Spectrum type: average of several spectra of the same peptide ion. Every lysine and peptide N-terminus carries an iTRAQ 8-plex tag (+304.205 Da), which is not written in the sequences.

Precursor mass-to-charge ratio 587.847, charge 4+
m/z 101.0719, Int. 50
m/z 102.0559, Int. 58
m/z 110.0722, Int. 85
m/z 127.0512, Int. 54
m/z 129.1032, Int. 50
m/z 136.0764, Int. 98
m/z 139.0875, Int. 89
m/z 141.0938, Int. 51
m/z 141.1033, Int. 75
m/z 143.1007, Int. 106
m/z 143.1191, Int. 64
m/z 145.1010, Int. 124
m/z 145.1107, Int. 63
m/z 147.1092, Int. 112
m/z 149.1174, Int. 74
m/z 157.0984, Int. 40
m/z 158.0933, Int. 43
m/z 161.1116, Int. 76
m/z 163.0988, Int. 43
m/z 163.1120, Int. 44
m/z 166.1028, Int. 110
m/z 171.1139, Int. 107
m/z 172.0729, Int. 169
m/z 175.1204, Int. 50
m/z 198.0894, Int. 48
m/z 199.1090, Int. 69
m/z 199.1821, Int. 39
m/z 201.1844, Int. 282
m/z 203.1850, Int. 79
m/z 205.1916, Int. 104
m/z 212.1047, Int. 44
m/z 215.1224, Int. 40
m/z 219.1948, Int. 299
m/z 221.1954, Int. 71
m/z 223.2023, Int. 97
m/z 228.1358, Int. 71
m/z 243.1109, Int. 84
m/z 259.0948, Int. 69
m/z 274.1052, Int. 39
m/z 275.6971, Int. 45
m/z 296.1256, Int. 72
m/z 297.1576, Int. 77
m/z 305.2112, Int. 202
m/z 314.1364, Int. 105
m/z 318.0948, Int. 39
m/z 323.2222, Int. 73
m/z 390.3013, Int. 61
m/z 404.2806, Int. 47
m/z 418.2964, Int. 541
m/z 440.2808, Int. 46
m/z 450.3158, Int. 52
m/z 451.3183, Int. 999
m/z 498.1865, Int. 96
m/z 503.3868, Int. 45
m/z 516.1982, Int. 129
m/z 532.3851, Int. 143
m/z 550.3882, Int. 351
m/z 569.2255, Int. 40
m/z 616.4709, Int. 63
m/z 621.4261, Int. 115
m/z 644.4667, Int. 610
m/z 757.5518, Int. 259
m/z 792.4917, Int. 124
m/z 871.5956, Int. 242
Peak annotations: y1+ +K at 451.3183 | y2+ +V at 550.3882 | y2++ at 275.6971 | y3+ +A at 621.4261 | y5+ +GN at 792.4917 | b1+ +I at 418.2964 | b3+ +LL at 644.4667 | b4+ +I at 757.5518 | b5+ +N at 871.5956 | y2-H2O+ at 532.3851 | a1+ at 390.3013 | a2+ at 503.3868 | a3+ at 616.4709 | int(VG-CO) at 129.1032 | int(AV-CO) at 143.1191 | int(VG) at 157.0984 | int(AV) at 171.1139 | int(GN) at 172.0729 | int(PT) at 199.1090 | int(NP) at 212.1047 | int(IN) at 228.1358 | int(GNA) at 243.1109 | int(SDA) at 274.1052 | int(PTD-H2O) at 296.1256 | int(PTD) at 314.1364 | int(DSD) at 318.0948 | int(PTDSD) at 516.1982 | whole tag at 305.2112
Call: ILLINPTDSDAVGNAVK
Match confidence: confident
Elemental formula: C90[13C]14H178N26[15N]2O32 | Intensity explained: 62% | Bonds covered: 8 of 16 | Taxon: Escherichia coli | Residues whose order the peaks leave open: P6-V12, G13-N14

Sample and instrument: Species: Escherichia coli. Fragmentation type: HCD.